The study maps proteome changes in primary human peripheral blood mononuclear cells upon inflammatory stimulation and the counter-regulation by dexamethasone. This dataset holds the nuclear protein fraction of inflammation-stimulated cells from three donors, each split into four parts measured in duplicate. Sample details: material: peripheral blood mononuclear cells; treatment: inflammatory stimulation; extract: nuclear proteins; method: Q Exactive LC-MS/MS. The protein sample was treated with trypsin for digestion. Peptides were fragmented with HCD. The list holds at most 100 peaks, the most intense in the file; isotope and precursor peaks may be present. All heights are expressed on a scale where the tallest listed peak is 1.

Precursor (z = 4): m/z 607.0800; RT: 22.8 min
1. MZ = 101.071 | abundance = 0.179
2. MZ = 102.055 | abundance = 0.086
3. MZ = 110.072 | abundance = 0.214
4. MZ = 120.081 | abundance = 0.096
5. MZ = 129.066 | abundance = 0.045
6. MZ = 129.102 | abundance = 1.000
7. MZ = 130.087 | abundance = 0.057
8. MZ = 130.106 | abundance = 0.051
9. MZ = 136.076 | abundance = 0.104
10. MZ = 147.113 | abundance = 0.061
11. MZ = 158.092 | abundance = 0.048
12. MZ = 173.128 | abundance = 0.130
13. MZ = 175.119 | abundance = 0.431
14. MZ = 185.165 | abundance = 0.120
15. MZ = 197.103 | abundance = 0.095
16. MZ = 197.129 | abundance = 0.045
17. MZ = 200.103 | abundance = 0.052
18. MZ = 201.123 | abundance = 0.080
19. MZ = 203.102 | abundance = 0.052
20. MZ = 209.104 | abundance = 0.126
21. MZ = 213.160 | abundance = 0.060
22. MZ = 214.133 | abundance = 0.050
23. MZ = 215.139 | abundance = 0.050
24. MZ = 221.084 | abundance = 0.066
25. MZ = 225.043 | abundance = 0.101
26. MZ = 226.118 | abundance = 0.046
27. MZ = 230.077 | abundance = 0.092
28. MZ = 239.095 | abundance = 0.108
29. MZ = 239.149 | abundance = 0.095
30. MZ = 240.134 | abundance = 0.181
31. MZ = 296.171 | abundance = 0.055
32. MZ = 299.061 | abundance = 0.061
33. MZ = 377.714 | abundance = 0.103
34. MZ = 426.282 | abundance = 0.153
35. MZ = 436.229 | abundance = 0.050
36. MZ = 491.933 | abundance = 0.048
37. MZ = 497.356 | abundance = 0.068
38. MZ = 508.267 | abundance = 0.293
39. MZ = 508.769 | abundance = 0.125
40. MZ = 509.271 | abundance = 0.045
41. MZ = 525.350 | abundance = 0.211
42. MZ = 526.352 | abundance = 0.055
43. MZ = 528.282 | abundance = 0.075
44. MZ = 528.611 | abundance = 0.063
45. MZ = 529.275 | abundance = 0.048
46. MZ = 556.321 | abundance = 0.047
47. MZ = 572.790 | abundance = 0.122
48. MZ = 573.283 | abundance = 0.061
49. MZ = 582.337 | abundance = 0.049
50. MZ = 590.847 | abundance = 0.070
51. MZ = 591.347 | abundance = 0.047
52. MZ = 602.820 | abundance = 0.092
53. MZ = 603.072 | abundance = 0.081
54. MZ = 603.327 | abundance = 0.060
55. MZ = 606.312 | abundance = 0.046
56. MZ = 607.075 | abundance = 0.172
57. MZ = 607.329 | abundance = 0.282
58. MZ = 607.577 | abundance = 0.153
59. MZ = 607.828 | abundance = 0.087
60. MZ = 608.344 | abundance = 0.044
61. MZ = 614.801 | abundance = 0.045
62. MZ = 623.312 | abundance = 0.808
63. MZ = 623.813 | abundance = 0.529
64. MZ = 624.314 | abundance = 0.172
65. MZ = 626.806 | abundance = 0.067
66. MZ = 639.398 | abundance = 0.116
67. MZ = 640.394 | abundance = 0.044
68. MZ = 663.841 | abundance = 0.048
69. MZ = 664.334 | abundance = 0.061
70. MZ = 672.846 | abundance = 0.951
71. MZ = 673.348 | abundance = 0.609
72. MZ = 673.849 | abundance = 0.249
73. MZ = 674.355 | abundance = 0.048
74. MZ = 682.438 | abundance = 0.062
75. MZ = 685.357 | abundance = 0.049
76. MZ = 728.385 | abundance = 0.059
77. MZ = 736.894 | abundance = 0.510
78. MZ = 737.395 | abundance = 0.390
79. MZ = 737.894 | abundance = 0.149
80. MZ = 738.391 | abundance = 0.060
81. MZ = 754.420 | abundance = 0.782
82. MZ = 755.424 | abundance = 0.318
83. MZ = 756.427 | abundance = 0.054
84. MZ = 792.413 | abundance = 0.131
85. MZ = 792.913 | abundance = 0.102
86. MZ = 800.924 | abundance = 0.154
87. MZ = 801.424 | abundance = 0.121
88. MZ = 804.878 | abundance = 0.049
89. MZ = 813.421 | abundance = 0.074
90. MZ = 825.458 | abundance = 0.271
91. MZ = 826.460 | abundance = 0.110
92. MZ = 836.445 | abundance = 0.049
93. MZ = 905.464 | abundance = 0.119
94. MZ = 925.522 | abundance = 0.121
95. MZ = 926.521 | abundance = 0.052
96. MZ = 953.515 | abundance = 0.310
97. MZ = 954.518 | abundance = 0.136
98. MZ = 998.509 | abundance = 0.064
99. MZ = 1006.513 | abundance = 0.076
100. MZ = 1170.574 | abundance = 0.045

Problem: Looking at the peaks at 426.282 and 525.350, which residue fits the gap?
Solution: The separation is 99.068, consistent with valine (V) at residue mass 99.068.

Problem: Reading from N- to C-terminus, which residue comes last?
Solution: R (arginine).

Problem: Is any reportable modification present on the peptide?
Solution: None.

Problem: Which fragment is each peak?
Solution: 101.07 is Q immonium, 102.06 is E immonium, 158.09 is y1-NH3, 173.13 is int VT-CO, 175.12 is y1, 185.17 is int VL-CO, 197.10 is b2-NH3, 200.10 is int AQ, 201.12 is int VT, 213.16 is int VL, 214.13 is b2, 230.08 is int ND, 296.17 is b3-NH3, 377.71 is b7^2, 426.28 is b4, 497.36 is a5, 508.27 is y8^2, 508.77 is y8^2 13C, 509.27 is y8^2 13C2, 525.35 is b5, 526.35 is b5 13C, 556.32 is y4-NH3, 572.79 is y9^2, 590.85 is b11^2, 591.35 is b11^2 13C, 602.82 is precursor-NH3^4, 603.07 is precursor-NH3^4 13C, 603.33 is precursor-NH3^4 13C2, 607.08 is precursor^4, 607.33 is precursor^4 13C, 607.58 is precursor^4 13C2, 607.83 is precursor^4 13C3, 614.80 is y10-NH3^2, 623.31 is y10^2, 623.81 is y10^2 13C, 624.31 is y10^2 13C2, 639.40 is b6, 663.84 is y11-H2O^2, 664.33 is y11-NH3^2, 672.85 is y11^2, 673.35 is y11^2 13C, 673.85 is y11^2 13C2, 674.36 is y11^2 13C3, 685.36 is y5-NH3, 728.39 is y12-NH3^2, 736.89 is y12^2, 737.40 is y12^2 13C, 737.89 is y12^2 13C2, 738.39 is y12^2 13C3, 754.42 is b7, 755.42 is b7 13C, 756.43 is b7 13C2, 792.41 is y13-NH3^2, 792.91 is y13-NH3^2 13C, 800.92 is y13^2, 801.42 is y13^2 13C, 813.42 is y6-NH3, 825.46 is b8, 826.46 is b8 13C, 836.45 is y14^2, 925.52 is a9, 926.52 is a9 13C, 953.52 is b9, 954.52 is b9 13C, 998.51 is y8-NH3

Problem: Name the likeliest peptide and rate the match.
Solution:
1. GRVLVNDAQKVTEGQQERLER, 0.99

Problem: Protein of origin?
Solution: Transcription intermediary factor 1-beta (TRIM28, Q13263), residues 310 to 330.

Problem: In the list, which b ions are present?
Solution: b2, b4, b5, b6, b7, b8, b9 and b11.

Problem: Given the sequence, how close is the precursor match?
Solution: A theoretical m/z of 607.0781 puts the error at +3.1 ppm.

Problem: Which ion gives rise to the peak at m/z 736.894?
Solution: The signal at m/z 736.894 is annotated y12^2: the last 12 residues (KVTEGQQERLER), charge 2+.